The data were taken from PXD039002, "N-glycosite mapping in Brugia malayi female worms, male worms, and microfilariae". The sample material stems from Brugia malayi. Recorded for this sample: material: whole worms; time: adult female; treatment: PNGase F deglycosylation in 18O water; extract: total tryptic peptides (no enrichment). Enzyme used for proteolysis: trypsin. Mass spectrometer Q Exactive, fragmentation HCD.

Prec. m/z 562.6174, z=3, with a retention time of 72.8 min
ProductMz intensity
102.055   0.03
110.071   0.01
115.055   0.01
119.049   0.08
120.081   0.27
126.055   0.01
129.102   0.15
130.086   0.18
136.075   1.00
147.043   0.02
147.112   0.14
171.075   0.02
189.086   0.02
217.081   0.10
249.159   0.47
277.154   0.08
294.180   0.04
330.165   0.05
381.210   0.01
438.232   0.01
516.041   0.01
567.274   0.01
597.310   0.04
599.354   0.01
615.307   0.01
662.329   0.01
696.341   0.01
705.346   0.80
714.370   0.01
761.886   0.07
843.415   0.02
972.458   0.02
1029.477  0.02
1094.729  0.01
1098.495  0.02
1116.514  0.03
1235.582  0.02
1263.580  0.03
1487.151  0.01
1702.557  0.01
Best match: YISEILRDEEGSFK - 0.99
Formula: C75H116N18O26
Monoisotopic mass: 1684.8308 Da
Intensity explained: 90%
Order not shown by the fragments: S3-E4, I5-E9
Ion assignments: 102.055 (imm. E), 120.081 (imm. F), 129.102 (y1-H2O), 130.086 (y1-NH3), 136.075 (imm. Y), 147.112 (y1), 189.086 (internal SE-CO), 217.081 (internal SE), 249.159 (a2), 277.154 (b2), 294.180 (y2), 330.165 (internal ISE), 381.210 (y3), 438.232 (y4), 567.274 (y5), 597.310 (y10^2+), 696.341 (y12-H2O^2+), 705.346 (y12^2+), 761.886 (y13^2+), 843.415 (parent^2+)